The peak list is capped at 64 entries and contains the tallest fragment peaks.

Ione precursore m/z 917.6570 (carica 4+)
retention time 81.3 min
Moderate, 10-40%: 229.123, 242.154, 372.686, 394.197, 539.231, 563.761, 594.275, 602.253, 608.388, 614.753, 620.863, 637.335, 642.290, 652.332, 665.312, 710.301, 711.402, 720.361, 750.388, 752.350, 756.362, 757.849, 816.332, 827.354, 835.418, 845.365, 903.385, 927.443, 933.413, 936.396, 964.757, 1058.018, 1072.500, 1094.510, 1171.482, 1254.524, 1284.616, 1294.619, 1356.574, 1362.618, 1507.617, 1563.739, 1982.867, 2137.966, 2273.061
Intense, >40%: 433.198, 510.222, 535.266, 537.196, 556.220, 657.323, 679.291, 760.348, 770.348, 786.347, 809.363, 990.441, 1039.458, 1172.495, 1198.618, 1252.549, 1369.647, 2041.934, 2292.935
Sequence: not identified
Neutral mass: 3666.599 Da

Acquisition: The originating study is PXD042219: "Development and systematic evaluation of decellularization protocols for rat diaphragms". The sample under study is from Rattus norvegicus. Proteins were cut into peptides with trypsin. Tandem mass spectra were obtained on impact II.